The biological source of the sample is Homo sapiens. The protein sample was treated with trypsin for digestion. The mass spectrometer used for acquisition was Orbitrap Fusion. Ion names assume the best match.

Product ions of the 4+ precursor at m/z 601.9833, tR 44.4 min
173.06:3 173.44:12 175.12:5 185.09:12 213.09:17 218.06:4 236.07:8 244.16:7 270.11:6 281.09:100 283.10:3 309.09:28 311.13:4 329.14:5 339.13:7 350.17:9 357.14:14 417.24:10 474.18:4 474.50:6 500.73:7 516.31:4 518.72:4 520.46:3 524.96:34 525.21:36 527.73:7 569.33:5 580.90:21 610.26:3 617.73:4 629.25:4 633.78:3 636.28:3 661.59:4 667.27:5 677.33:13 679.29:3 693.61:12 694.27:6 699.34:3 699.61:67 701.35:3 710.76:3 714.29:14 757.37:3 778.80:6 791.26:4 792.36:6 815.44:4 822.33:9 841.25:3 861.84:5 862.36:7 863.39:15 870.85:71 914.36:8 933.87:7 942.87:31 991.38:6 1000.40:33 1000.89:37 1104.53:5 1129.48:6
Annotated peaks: 175.12 -> y1+ +R, 417.24 -> y3+ +LE, 516.31 -> y4+ +V, 677.33 -> y5+ +C[Carboxymethyl], 792.36 -> y6+ +D, 863.39 -> y7+ +A, 500.73 -> y8++ +H, 1129.48 -> y9+ +E, 633.78 -> y10++ +H, 714.29 -> y11++ +C[Carboxymethyl], 778.80 -> y12++ +E, 822.33 -> y13++ +S, 870.85 -> y14++ +P, 580.90 -> y14+++, 914.36 -> y15++ +S, 942.87 -> y16++ +G, 1000.40 -> y17++ +D, 667.27 -> y17+++, 699.61 -> y18+++ +P, 524.96 -> y18++++, 309.09 -> b2+ +FC[Carboxymethyl], 861.84 -> y14-H2O++, 933.87 -> y16-H2O++, 991.38 -> y17-H2O++, 281.09 -> a2+, 173.06 -> int DG, 185.09 -> int SP, 213.09 -> int PD, 270.11 -> int PDG, 329.14 -> int GSPS, 357.14 -> int PDGS, 525.21 -> y18++++ isotope
Candidate peptides:
1. FC[Carboxymethyl]PDGSPSEC[Carboxymethyl]HEHADC[Carboxymethyl]VLER (confidence 99%)
PTMs: carboxymethylation on C2, carboxymethylation on C10 and carboxymethylation on C16 | Formula: C97H141N27O39S3 | Theoretical neutral mass: 2403.9042 Da | Mass error: -0.0 ppm | Explained intensity: 76% | Protein: Cartilage oligomeric matrix protein (COMP, P49747) | Taxon: Homo sapiens | Measured neutral mass: 2403.904 Da | Order not fixed by the main ion series: F1-C2, L18-E19